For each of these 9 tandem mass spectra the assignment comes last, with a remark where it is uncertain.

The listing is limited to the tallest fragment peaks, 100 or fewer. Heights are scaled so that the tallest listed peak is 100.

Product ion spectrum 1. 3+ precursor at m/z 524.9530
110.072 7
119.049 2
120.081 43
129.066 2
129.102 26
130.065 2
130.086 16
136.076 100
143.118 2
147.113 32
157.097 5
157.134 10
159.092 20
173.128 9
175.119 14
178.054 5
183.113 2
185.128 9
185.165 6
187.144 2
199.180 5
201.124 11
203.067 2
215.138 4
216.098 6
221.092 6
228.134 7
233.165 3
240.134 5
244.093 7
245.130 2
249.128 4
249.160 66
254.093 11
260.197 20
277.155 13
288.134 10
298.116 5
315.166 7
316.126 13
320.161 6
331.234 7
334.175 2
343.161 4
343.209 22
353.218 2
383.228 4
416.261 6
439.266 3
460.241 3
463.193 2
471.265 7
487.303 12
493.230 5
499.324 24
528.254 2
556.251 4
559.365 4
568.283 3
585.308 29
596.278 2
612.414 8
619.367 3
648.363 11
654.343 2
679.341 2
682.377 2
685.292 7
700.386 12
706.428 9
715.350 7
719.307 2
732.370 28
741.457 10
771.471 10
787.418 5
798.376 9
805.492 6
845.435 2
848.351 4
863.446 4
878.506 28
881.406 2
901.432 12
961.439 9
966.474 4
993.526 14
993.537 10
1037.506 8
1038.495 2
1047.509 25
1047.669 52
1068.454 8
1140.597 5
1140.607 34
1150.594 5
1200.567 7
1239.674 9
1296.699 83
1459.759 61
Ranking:
1) IYGVFDHQ(+0.98)LPAALK - 99%
Mods: deamidation on Q8 | Backbone bonds with an ion: 12 of 13 | Order not fixed by the main ion series: P10-A11
Fragment assignments: 110.072 -> immonium H, 120.081 -> immonium F, 129.102 -> y1-H2O, 130.086 -> y1-NH3, 136.076 -> immonium Y, 147.113 -> y1, 157.097 -> int GV, 157.134 -> int AL-CO, 185.128 -> int AL, 221.092 -> int YG, 240.134 -> int PAA, 249.160 -> a2, 260.197 -> y2, 277.155 -> b2, 320.161 -> int YGV, 331.234 -> y3, 334.175 -> b3, 353.218 -> int LPAA, 499.324 -> y5, 612.414 -> y6, 741.457 -> y7, 878.506 -> y8, 961.439 -> b8, 993.537 -> y9, 1140.607 -> y10, 1239.674 -> y11, 1296.699 -> y12, 1459.759 -> y13

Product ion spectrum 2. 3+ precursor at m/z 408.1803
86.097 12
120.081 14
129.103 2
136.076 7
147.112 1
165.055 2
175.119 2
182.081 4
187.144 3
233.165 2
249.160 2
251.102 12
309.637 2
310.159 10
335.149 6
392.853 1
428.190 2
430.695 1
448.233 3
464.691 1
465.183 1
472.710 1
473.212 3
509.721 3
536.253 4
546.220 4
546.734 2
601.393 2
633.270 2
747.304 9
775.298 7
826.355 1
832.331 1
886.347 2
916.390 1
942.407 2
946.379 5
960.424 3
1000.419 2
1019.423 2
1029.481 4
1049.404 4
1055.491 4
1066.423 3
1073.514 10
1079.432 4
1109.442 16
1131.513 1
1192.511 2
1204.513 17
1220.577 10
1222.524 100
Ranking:
1) LYSIMEIC(+57.02)R and a calcium ion in place of two protons (+37.947 Da), position not fixed by the fragments - 90%
Fragment assignments: 86.097 -> immonium L/I, 136.076 -> immonium Y, 175.119 -> y1, 249.160 -> a2, 335.149 -> y2, 448.233 -> y3, 464.691 -> y7-H2O++, 465.183 -> y7-NH3++, 546.220 -> y8-H2O++, 747.304 -> a6, 775.298 -> b6, 946.379 -> y7, 1109.442 -> y8, 1222.524 -> p

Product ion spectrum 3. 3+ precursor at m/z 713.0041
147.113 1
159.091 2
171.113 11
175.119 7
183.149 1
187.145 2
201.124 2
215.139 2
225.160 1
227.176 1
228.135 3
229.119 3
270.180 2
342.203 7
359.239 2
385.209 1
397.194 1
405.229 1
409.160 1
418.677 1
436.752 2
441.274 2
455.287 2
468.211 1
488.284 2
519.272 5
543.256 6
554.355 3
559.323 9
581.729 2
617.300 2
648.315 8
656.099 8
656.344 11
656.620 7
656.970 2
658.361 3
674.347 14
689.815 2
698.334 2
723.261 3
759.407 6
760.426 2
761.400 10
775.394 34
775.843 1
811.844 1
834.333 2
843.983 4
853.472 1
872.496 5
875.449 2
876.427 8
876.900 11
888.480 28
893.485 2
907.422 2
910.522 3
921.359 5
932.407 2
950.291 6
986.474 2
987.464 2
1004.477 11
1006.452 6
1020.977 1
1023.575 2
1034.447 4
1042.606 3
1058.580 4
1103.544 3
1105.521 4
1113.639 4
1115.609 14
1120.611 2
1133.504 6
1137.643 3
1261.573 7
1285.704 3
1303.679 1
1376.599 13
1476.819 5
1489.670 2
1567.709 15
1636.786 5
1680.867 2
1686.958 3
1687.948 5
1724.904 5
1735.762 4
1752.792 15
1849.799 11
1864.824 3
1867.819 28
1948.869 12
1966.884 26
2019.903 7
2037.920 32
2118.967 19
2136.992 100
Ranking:
1) VAVDGQPESIVQDIENMVR plus a potassium ion in place of a proton (+37.956 Da), site not determined - 90%
Fragment assignments: 171.113 -> b2, 175.119 -> y1, 201.124 -> int SI, 228.135 -> int VQ, 229.119 -> int DI, 270.180 -> b3, 385.209 -> b4, 405.229 -> y3, 519.272 -> y4, 648.315 -> y5, 761.400 -> y6, 775.843 -> y13-NH3++, 834.333 -> b8, 876.427 -> y7, 876.900 -> y15++, 921.359 -> b9, 986.474 -> y8-H2O, 987.464 -> y8-NH3, 1004.477 -> y8, 1006.452 -> a10, 1034.447 -> b10, 1103.544 -> y9, 1105.521 -> a11, 1133.504 -> b11, 1261.573 -> b12, 1303.679 -> y11, 1376.599 -> b13, 1489.670 -> b14, 1567.709 -> y13, 1735.762 -> y15-NH3, 1752.792 -> y15, 1849.799 -> y16-H2O, 1867.819 -> y16, 1948.869 -> y17-H2O, 1966.884 -> y17, 2019.903 -> y18-H2O, 2037.920 -> y18, 2136.992 -> p

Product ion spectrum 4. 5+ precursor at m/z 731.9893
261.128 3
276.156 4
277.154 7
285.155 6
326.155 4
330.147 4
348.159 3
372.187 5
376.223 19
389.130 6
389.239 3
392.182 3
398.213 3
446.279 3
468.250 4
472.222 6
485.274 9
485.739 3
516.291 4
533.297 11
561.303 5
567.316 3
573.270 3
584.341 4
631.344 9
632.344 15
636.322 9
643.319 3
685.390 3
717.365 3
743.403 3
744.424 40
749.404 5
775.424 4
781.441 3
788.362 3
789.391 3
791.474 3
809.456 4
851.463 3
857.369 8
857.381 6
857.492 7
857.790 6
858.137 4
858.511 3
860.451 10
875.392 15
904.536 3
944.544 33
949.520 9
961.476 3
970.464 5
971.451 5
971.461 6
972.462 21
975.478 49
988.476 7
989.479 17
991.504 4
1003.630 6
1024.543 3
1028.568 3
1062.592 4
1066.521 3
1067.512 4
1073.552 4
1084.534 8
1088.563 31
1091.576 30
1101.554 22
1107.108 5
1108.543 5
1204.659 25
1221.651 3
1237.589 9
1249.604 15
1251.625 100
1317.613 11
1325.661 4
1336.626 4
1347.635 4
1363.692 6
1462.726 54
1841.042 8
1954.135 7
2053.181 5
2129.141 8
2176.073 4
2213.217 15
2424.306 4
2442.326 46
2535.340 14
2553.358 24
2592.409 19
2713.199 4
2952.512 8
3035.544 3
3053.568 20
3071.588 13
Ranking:
1) SIGNIVTGDDLQTQC(+57.02)VISHGALLSLLSLLTHNHK as its M+1 isotope - 65%
2) SIGNIVTGDDLQ(+0.98)TQC(+57.02)VISHGALLSLLSLLTHNHK - 20%
3) something else - 15%
Deamidation and a 13C precursor both add about 1 Da.
Fragment assignments (best match): 285.155 -> int IGN, 372.187 -> b4, 389.130 -> int TGDD, 398.213 -> y3, 468.250 -> b5-NH3, 485.274 -> b5, 567.316 -> b6-NH3, 584.341 -> b6, 636.322 -> y5, 685.390 -> b7, 749.404 -> y6, 949.520 -> y8, 972.462 -> b10, 1024.543 -> y28+++, 1062.592 -> y9, 1107.108 -> y20++, 1221.651 -> y22++, 1841.042 -> y17, 1954.135 -> y18, 2053.181 -> y19, 2213.217 -> y20, 2424.306 -> y22-H2O, 2442.326 -> y22, 2553.358 -> y23-NH3, 2952.512 -> y27-H2O, 3053.568 -> y28-H2O, 3071.588 -> y28

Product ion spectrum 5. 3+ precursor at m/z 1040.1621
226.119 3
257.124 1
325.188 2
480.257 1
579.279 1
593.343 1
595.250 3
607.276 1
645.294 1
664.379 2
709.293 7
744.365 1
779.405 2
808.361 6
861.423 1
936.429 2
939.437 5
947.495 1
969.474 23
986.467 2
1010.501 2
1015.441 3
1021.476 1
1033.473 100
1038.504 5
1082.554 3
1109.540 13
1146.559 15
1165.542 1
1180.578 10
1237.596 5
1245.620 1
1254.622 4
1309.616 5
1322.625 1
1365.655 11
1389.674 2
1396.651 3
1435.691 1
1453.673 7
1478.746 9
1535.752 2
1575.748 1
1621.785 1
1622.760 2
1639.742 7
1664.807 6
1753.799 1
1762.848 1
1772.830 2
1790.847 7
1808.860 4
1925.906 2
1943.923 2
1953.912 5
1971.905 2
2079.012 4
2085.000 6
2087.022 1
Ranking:
1) LQHTLADC(+57.02)VAAGQLGEGSYIPQVNSAM(+15.99)DR as its M+1 isotope - 99%
Mods: carbamidomethylation on C8 and oxidation on M27 | Backbone bonds with an ion: 21 of 28 | Order not fixed by the main ion series: L1-T4, S25-R29
Fragment assignments: 226.119 -> int PQ, 257.124 -> int AGQ, 325.188 -> int PQV, 480.257 -> b4, 593.343 -> b5, 595.250 -> y5, 645.294 -> y6-CH4SO, 664.379 -> b6, 709.293 -> y6, 744.365 -> y7-CH4SO, 779.405 -> b7, 808.361 -> y7, 861.423 -> b17++, 936.429 -> y8, 939.437 -> b8, 969.474 -> y9-CH4SO, 986.467 -> b19++, 1021.476 -> b9-NH3, 1033.473 -> y9, 1038.504 -> b9, 1082.554 -> y10-CH4SO, 1109.540 -> b10, 1146.559 -> y10, 1180.578 -> b11, 1237.596 -> b12, 1245.620 -> y11-CH4SO, 1309.616 -> y11, 1365.655 -> b13, 1389.674 -> y13-CH4SO, 1396.651 -> y12, 1453.673 -> y13, 1478.746 -> b14, 1535.752 -> b15, 1575.748 -> y15-CH4SO, 1639.742 -> y15, 1664.807 -> b16, 1790.847 -> b18-H2O, 1808.860 -> b18, 1953.912 -> b19-H2O, 2085.000 -> b20

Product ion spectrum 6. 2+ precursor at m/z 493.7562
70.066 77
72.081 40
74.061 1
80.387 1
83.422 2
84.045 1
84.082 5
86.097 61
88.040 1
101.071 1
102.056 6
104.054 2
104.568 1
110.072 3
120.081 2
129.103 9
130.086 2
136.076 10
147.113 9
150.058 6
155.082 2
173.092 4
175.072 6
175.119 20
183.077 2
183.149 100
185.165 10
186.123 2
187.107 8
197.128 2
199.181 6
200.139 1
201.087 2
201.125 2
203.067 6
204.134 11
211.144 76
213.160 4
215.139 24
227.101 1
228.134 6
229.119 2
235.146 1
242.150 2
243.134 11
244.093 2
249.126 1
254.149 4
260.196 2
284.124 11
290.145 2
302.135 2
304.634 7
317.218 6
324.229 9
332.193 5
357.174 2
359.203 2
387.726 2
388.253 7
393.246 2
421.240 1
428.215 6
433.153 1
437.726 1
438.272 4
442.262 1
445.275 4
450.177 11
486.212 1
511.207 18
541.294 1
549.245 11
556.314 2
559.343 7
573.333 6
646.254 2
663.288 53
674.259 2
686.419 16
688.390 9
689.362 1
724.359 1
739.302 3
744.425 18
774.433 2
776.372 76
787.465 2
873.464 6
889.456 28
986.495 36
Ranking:
1) PLINVC(+57.02)DR - 99%
Mods: carbamidomethylation on C6 | Backbone bonds with an ion: 7 of 7 | Order not fixed by the main ion series: none
Fragment assignments: 70.066 -> immonium P, 72.081 -> immonium V, 86.097 -> immonium L/I, 88.040 -> immonium D, 175.119 -> y1, 183.149 -> a2, 200.139 -> int IN-CO, 211.144 -> b2, 228.134 -> int IN, 290.145 -> y2, 324.229 -> b3, 433.153 -> y3-NH3, 438.272 -> b4, 450.177 -> y3, 549.245 -> y4, 663.288 -> y5, 776.372 -> y6, 889.456 -> y7

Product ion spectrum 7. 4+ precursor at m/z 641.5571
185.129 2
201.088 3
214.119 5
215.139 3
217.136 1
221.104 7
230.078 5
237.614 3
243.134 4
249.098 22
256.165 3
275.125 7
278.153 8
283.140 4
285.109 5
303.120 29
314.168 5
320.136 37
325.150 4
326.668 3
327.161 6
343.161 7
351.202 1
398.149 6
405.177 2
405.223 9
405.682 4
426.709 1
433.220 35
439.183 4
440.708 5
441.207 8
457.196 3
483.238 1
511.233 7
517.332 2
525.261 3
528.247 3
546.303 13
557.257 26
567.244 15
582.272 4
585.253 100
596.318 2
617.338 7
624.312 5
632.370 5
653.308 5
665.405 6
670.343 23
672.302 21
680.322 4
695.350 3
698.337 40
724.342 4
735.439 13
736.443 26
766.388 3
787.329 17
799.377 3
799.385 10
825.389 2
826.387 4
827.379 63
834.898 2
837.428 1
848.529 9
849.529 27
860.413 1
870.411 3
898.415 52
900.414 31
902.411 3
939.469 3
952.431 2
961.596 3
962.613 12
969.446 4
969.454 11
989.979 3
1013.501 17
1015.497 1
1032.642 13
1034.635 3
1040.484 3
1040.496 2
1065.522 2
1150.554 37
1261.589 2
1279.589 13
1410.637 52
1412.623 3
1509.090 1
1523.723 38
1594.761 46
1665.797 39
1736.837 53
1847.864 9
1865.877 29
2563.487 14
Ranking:
1) (+27.99)-HHPGQIEAAAIMEHILDGSSYMK - 85%
2) something else - 15%
Mods: formylation on the N-terminus | Backbone bonds with an ion: 17 of 22 | Order not fixed by the main ion series: H1-H2, P3-G4, G18-S19, S20-Y21, M22-K23
Fragment assignments: 185.129 -> int AI, 201.088 -> int EA, 214.119 -> int AAA, 215.139 -> int IE-CO, 243.134 -> int IE, 256.165 -> int AAI, 275.125 -> a2, 278.153 -> y2, 283.140 -> int PGQ, 285.109 -> b2-H2O, 303.120 -> b2, 343.161 -> int EAAA, 398.149 -> int MEH, 405.682 -> b7-NH3++, 439.183 -> b4-H2O, 440.708 -> b8-H2O++, 457.196 -> b4, 511.233 -> int IMEH, 528.247 -> y4, 557.257 -> a5, 567.244 -> b5-H2O, 585.253 -> b5, 670.343 -> a6, 672.302 -> y6, 680.322 -> b6-H2O, 698.337 -> b6, 787.329 -> y7, 799.385 -> a7, 827.379 -> b7, 860.413 -> y16-NH3++, 898.415 -> b8, 900.414 -> y8, 952.431 -> b9-NH3, 969.454 -> b9, 989.979 -> y18++, 1013.501 -> y9, 1040.496 -> b10, 1150.554 -> y10, 1261.589 -> y11-H2O, 1279.589 -> y11, 1410.637 -> y12, 1523.723 -> y13, 1594.761 -> y14, 1665.797 -> y15, 1736.837 -> y16, 1847.864 -> y17-H2O, 1865.877 -> y17

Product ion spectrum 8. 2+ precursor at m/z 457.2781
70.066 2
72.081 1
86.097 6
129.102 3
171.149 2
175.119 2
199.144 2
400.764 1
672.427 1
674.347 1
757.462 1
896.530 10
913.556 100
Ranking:
1) K(+27.99)LEVALGR - 15%
2) (+27.99)-KLEVALGR - 10%
3) something else - 75%
The site of the modification is ambiguous.
Fragment assignments (best match): 72.081 -> immonium V, 86.097 -> immonium L/I, 129.102 -> a1, 175.119 -> y1, 757.462 -> y7

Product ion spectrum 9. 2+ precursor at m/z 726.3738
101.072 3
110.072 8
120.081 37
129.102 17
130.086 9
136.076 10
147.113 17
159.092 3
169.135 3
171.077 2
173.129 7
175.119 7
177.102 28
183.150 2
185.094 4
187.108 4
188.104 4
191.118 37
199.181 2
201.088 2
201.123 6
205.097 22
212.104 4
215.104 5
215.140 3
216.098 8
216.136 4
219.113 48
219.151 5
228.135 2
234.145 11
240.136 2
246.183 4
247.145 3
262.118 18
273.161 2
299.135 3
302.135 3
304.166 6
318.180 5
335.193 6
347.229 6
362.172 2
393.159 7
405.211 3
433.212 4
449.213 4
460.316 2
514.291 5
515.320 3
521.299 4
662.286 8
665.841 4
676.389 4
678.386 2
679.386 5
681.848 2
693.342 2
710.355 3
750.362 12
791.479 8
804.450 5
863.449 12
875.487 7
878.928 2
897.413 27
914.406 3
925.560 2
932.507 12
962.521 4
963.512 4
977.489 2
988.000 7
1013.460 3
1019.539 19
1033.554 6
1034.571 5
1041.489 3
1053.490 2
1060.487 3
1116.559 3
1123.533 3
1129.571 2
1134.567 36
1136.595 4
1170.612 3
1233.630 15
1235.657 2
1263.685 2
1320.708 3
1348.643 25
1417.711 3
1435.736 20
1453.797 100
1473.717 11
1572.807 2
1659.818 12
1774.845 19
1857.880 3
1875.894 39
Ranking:
1) AFVDSGAQS(+27.99)TIISK - 55%
2) AFVDSGAQST(+27.99)IISK - 35%
The site of the modification is ambiguous.
Fragment assignments (best match): 101.072 -> immonium Q, 120.081 -> immonium F, 129.102 -> y1-H2O, 130.086 -> y1-NH3, 147.113 -> y1, 191.118 -> a2, 216.098 -> int SGA, 216.136 -> y2-H2O, 219.113 -> b2, 234.145 -> y2, 302.135 -> int VDS, 318.180 -> b3, 347.229 -> y3, 362.172 -> int FVD, 405.211 -> a4, 433.212 -> b4, 460.316 -> y4, 676.389 -> y6, 681.848 -> y13-H2O++, 804.450 -> y7, 875.487 -> y8, 932.507 -> y9, 1019.539 -> y10, 1116.559 -> y11-H2O, 1134.567 -> y11, 1233.630 -> y12

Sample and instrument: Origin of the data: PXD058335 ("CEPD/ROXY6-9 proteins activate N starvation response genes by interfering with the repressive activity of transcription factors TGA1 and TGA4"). Species sampled: Arabidopsis thaliana. Digested with trypsin. Mass spectrometer: Q Exactive HF. Fragments with a clear isotope pattern were recalculated as singly charged ions.